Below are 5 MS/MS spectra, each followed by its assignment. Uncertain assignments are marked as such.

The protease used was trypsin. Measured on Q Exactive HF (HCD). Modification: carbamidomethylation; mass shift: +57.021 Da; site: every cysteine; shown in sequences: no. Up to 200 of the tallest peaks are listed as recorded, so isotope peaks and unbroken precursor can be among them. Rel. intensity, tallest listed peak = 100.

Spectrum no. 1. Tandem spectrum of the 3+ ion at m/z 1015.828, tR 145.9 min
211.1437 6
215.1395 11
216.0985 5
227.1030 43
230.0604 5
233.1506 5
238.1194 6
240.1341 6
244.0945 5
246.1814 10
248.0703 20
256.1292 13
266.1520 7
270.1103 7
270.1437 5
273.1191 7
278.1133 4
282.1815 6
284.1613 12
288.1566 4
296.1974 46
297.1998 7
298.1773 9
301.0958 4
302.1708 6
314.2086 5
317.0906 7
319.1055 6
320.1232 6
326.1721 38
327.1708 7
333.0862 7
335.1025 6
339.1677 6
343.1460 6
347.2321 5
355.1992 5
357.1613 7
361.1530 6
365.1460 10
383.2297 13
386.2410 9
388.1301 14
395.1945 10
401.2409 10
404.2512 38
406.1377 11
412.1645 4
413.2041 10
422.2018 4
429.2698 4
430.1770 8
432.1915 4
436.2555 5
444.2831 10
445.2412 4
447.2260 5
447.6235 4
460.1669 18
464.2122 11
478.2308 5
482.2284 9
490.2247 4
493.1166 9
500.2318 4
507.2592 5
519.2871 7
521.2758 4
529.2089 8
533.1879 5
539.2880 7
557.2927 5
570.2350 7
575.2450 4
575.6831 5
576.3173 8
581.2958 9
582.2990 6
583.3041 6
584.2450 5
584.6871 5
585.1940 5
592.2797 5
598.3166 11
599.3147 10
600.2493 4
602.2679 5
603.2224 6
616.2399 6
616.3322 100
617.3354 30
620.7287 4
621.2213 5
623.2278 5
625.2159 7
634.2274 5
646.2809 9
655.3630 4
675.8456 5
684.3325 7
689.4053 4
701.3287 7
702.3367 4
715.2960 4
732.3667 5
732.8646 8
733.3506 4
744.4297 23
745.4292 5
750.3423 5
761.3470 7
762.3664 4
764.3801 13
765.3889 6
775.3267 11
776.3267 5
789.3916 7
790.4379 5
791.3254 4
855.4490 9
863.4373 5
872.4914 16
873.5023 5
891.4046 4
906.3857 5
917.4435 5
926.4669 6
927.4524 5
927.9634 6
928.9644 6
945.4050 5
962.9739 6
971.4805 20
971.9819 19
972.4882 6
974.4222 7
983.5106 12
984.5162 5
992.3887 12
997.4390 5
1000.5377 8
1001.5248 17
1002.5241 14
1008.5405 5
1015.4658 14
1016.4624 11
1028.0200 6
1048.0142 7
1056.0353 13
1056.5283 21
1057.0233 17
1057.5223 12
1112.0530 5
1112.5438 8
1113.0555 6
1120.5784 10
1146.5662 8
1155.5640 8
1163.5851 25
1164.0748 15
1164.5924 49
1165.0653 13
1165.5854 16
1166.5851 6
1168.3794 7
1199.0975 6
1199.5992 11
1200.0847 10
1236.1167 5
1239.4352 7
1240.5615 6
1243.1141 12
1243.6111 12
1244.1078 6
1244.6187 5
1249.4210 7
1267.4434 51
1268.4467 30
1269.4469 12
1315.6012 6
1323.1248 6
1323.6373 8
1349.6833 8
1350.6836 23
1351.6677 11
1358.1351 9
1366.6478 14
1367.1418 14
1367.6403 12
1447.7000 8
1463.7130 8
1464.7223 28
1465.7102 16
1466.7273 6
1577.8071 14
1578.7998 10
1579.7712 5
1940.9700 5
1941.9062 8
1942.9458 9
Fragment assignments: 246.1814: y2 +VK, 347.2321: y3 +T, 404.2512: y4 +G, 519.2871: y5 +D, 616.3322: y6 +P, 744.4297: y7 +K, 872.4914: y8 +Q, 1001.5248: y9 +Q[+0.9840], 1164.5924: y10 +Y, 1350.6836: y11 +W, 675.8456: y11^2, 1464.7223: y12 +N, 732.8646: y12^2, 1577.8071: y13 +L, 789.3916: y13^2, 927.9634: y15^2 +NY, 971.4805: y16^2 +S, 1028.0200: y17^2 +I, 1056.5283: y18^2 +G, 1120.5784: y19^2 +Q, 1199.5992: y21^2 +AS, 1243.1141: y22^2 +S, 1323.1248: y23^2 +C, 1366.6478: y24^2 +S, 314.2086: b3 +VTI, 401.2409: b4 +S, 386.2410: y4-18, 598.3166: y6-18, 855.4490: y8-17, 983.5106: y9-18, 1146.5662: y10-18, 1447.7000: y12-17, 962.9739: y16-17^2, 1048.0142: y18-17^2, 1112.0530: y19-17^2, 1155.5640: y20-17^2, 1358.1351: y24-17^2, 296.1974: b3-18, 383.2297: b4-18, 701.3287: b7-18, 974.4222: b10-17, 215.1395: int TI, 216.0985: int SQ, 230.0604: int SC-18, 248.0703: int SC, 270.1103: int PDG, 273.1191: int SQG, 278.1133: int NY, 284.1613: int TIS-18, 302.1708: int TIS, 335.1025: int SCS, 365.1460: int SNY, 478.2308: int ISNY, 297.1998: b3-18 iso1, 617.3354: y6 iso1, 702.3367: b7-18 iso1, 745.4292: y7 iso1, 873.5023: y8 iso1, 971.9819: y16^2 iso1, 972.4882: y16^2 iso2, 984.5162: y9-18 iso1, 1002.5241: y9 iso1, 1057.0233: y18^2 iso1, 1057.5223: y18^2 iso2, 1165.5854: y10 iso1, 1166.5851: y10 iso2, 1243.6111: y22^2 iso1, 1244.1078: y22^2 iso2, 1244.6187: y22^2 iso3, 1323.6373: y23^2 iso1, 1367.1418: y24^2 iso1, 1367.6403: y24^2 iso2, 1578.7998: y13 iso1
Peptide: VTISCSASQGISNYLNWYQ[+0.9840]QKPDGTVK
Confidence in the match: secure, 98%
Runners-up: -
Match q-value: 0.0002 | Precursor neutral mass: 3044.462 Da

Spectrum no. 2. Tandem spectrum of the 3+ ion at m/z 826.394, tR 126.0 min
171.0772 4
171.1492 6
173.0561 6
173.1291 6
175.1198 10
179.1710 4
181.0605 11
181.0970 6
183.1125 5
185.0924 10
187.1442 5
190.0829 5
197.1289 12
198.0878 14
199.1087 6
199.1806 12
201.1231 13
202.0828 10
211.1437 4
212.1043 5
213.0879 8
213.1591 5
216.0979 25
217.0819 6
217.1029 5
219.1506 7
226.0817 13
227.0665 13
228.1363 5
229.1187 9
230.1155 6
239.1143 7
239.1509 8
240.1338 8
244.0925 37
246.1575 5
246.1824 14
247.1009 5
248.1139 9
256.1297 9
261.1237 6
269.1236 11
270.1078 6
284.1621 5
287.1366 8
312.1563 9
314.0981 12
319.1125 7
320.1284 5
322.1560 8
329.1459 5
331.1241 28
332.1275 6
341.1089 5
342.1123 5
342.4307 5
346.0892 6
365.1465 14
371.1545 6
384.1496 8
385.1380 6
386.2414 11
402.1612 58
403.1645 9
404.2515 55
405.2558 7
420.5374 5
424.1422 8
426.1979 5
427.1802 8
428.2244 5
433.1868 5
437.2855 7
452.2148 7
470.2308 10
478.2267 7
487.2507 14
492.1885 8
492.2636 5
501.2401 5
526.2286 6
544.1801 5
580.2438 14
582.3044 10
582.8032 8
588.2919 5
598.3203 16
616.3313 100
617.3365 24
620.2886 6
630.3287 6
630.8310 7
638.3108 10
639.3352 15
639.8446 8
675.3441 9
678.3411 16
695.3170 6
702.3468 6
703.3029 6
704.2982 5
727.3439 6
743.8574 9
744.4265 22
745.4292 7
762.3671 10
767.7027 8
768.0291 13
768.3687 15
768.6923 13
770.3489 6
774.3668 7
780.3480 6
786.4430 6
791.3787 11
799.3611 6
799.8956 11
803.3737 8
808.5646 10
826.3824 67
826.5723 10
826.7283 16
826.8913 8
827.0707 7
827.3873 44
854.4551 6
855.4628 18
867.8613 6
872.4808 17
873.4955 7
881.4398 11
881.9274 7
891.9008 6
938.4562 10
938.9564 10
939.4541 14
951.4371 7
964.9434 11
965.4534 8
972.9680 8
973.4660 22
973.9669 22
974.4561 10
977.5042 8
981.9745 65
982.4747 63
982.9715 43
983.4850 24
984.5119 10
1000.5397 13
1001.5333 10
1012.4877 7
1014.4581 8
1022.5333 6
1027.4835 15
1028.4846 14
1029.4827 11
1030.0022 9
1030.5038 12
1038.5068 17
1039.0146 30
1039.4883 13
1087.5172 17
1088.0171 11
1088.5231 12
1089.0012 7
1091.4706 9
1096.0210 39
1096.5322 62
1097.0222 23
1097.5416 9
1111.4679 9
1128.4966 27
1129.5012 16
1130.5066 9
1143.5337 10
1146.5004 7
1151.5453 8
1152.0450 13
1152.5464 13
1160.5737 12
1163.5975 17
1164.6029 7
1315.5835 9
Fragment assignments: no ion series assigned
Peptide: not identified
Precursor neutral mass: 2476.160 Da

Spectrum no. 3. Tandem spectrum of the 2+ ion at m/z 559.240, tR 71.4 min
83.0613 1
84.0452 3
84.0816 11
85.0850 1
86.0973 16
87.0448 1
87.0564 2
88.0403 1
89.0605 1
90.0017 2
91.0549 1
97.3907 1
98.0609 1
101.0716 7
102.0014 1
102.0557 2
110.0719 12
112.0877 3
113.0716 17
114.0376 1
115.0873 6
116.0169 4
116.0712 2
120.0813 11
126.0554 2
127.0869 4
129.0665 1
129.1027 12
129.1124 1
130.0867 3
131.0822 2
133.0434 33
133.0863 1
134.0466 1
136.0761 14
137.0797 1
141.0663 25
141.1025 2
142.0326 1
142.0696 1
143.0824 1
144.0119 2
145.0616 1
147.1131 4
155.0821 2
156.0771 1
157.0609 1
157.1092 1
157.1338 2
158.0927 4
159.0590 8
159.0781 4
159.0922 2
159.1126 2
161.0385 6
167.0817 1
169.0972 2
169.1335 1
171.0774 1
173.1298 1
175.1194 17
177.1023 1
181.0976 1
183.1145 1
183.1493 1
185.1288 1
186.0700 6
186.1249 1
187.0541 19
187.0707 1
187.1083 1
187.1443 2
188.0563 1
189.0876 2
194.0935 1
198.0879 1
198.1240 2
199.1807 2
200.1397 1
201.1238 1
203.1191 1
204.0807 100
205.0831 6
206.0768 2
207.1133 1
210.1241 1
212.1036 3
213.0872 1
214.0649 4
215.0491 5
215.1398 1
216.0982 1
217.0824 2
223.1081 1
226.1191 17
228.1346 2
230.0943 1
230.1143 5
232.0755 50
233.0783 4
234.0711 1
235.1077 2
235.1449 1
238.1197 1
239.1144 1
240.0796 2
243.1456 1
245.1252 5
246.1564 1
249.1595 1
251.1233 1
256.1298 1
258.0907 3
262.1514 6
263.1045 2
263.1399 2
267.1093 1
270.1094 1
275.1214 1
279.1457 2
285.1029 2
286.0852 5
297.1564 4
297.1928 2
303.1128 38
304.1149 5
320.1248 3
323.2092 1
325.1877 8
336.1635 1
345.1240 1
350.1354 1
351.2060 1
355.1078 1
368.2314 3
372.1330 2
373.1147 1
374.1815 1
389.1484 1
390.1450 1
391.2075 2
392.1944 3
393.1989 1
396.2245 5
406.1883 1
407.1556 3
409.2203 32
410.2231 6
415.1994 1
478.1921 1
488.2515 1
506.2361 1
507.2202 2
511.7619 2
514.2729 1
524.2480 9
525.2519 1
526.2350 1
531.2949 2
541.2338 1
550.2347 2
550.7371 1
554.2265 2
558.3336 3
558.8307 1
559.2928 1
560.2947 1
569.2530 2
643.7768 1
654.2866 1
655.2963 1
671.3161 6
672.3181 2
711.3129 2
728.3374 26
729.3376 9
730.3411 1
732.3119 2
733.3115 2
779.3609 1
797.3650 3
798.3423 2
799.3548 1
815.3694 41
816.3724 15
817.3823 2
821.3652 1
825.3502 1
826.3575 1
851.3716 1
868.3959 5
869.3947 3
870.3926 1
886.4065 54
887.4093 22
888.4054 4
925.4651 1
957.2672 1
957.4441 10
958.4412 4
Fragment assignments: 175.1194: y1 +R, 262.1514: y2 +S, 409.2203: y3 +F, 524.2480: y4 +D, 671.3161: y5 +F, 336.1635: y5^2, 728.3374: y6 +G, 815.3694: y7 +S, 886.4065: y8 +A, 957.4441: y9 +A, 232.0755: b2 +CA, 303.1128: b3 +A, 390.1450: b4 +S, 157.1092: y1-18, 158.0927: y1-17, 245.1252: y2-17, 391.2075: y3-18, 392.1944: y3-17, 506.2361: y4-18, 507.2202: y4-17, 654.2866: y5-17, 711.3129: y6-17, 797.3650: y7-18, 798.3423: y7-17, 868.3959: y8-18, 214.0649: b2-18, 285.1029: b3-18, 372.1330: b4-18, 133.0434: a1, 204.0807: a2, 275.1214: a3, 550.2347: p-18^2, 115.0873: int AA-28, 131.0822: int AS-28, 141.0663: int AS-18, 143.0824: int AA, 145.0616: int SG, 159.0781: int AS, 198.0879: int ASG-18, 207.1133: int FS-28, 212.1036: int AAS-18, 216.0982: int ASG, 230.1143: int AAS, 235.1077: int FS, 263.1045: int FD, 320.1248: int GFD, 350.1354: int DFS, 407.1556: int SGFD, 88.0403: immonium D, 112.0877: immonium R-17, 120.0813: immonium F, 129.1124: immonium R, 134.0466: a1 iso1, 142.0696: int AS-18 iso1, 205.0831: a2 iso1, 233.0783: b2 iso1, 304.1149: b3 iso1, 393.1989: y3-17 iso1, 410.2231: y3 iso1, 525.2519: y4 iso1, 550.7371: p-18^2 iso1, 672.3181: y5 iso1, 729.3376: y6 iso1, 730.3411: y6 iso2, 816.3724: y7 iso1, 817.3823: y7 iso2, 869.3947: y8-18 iso1, 870.3926: y8-18 iso2, 887.4093: y8 iso1, 888.4054: y8 iso2, 958.4412: y9 iso1
Peptide: CAASGFDFSR
Confidence in the match: secure, 99%
Runners-up: -
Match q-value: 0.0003 | Precursor neutral mass: 1116.465 Da

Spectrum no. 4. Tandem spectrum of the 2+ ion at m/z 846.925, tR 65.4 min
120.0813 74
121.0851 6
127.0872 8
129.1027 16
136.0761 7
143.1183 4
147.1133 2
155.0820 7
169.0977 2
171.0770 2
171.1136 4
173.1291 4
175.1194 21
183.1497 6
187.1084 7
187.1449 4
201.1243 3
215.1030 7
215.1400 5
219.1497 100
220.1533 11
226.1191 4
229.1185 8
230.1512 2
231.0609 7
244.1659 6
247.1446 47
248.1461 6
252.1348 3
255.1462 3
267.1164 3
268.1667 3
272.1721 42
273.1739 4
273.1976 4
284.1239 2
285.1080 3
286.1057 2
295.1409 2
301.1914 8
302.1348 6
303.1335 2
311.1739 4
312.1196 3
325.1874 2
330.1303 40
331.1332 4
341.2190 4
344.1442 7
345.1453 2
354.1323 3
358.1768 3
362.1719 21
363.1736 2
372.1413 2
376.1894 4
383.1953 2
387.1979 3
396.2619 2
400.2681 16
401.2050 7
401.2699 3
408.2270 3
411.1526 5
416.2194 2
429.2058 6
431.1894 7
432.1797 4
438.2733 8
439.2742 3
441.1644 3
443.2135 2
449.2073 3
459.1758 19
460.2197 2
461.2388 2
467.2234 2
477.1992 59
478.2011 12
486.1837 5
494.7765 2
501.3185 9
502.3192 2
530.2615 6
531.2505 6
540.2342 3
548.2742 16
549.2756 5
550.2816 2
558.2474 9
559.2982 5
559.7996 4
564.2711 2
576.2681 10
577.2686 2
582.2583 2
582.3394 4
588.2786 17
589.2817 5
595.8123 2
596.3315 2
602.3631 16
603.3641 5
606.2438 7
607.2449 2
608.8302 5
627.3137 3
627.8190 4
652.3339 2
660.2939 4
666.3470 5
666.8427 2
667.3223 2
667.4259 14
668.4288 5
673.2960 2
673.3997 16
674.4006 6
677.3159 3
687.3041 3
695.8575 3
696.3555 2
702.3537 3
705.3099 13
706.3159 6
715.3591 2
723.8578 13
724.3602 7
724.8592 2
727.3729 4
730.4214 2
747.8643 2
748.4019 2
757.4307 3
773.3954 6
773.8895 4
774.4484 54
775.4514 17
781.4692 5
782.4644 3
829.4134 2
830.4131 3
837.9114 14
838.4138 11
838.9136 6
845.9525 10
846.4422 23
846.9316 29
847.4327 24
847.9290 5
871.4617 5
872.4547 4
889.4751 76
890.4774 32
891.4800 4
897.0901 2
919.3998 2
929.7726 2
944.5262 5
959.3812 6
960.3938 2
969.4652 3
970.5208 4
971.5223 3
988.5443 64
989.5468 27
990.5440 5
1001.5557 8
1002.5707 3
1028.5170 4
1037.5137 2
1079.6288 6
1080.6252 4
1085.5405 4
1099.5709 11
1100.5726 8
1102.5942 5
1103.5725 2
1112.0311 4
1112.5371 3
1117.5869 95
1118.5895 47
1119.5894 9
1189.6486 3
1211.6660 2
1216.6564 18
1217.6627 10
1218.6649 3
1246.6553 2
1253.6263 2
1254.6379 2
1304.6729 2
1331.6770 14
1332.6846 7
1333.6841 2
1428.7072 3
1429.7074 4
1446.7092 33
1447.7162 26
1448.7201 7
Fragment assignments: no ion series assigned
Peptide: none found
Precursor neutral mass: 1691.835 Da

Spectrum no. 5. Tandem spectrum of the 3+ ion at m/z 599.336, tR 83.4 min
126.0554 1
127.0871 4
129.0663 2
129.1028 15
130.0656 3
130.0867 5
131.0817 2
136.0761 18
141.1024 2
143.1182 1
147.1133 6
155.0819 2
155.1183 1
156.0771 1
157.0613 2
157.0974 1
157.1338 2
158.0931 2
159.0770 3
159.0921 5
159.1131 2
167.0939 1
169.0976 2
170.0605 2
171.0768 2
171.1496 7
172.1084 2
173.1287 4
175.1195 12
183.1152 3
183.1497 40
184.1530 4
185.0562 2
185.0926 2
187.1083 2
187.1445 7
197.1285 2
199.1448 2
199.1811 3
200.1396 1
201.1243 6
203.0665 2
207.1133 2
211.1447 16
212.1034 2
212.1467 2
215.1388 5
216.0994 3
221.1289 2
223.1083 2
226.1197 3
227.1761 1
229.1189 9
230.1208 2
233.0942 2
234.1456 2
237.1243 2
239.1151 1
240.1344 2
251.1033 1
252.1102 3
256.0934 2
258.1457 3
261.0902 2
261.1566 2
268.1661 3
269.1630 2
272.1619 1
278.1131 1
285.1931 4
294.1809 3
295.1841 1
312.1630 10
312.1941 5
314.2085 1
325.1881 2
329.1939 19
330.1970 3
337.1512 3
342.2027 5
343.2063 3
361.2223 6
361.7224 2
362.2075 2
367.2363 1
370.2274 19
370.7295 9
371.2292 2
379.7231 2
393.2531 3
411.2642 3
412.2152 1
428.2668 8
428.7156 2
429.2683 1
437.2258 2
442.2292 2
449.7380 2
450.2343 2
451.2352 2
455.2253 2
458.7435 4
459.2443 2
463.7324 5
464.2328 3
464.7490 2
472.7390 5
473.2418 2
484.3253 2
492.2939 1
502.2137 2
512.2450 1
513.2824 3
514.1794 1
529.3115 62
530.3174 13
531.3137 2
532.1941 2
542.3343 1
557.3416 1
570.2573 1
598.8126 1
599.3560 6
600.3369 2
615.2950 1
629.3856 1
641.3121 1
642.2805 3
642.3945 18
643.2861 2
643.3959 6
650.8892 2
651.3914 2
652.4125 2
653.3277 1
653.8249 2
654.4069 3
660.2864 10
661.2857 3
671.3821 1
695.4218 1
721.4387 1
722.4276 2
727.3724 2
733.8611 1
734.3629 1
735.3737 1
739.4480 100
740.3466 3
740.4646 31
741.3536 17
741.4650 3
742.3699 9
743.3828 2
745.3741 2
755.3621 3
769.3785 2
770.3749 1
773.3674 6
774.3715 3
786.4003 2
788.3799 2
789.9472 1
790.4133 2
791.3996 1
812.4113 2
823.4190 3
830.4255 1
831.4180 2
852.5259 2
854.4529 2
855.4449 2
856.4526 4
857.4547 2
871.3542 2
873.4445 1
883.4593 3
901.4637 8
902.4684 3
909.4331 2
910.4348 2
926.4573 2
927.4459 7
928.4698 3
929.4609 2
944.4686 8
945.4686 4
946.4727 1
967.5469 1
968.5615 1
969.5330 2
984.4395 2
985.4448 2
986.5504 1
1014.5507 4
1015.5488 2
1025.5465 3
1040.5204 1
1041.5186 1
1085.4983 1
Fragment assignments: 175.1195: y1 +R, 329.1939: y3 +PG, 428.2668: y4 +V, 529.3115: y5 +T, 642.3945: y6 +I, 739.4480: y7 +P, 370.2274: y7^2, 852.5259: y8 +I, 285.1931: b2 +IK[+43.0058], 542.3343: b4 +KE, 786.4003: b6 +ED, 944.4686: b8 +SA, 472.7390: b8^2, 158.0931: y1-17, 721.4387: y7-18, 722.4276: y7-17, 361.2223: y7-18^2, 268.1661: b2-17, 769.3785: b6-17, 926.4573: b8-18, 927.4459: b8-17, 463.7324: b8-18^2, 1040.5204: b9-17, 127.0871: int PG-28, 131.0817: int SA-28, 155.0819: int PG, 159.0770: int SA, 173.1287: int TV-28, 183.1152: int TV-18, 183.1497: int IP-28, 185.0562: int DS-18, 187.1445: int IT-28, 197.1285: int VP, 201.1243: int TV, 203.0665: int DS, 211.1447: int IP, 215.1388: int IT, 240.1344: int KE-18, 258.1457: int KE, 272.1619: int SAI, 294.1809: int PIT-18, 312.1941: int PIT, 314.2085: int ITV, 411.2642: int PITV, 502.2137: int KEED, 184.1530: int IP-28 iso1, 212.1467: int IP iso1, 295.1841: int PIT-18 iso1, 330.1970: y3 iso1, 361.7224: y7-18^2 iso1, 370.7295: y7^2 iso1, 371.2292: y7^2 iso2, 429.2683: y4 iso1, 464.2328: b8-18^2 iso1, 473.2418: b8^2 iso1, 530.3174: y5 iso1, 643.3959: y6 iso1, 770.3749: b6-17 iso1, 945.4686: b8 iso1, 946.4727: b8 iso2, 1041.5186: b9-17 iso1
Peptide: IK[+43.0058]KEEDSAIPITVPGR
Confidence in the match: uncertain, 55%
Runners-up: [+43.0058]-IKKEEDSAIPITVPGR - outside chance, 35%
The fragments leave the site open.
Precursor neutral mass: 1794.986 Da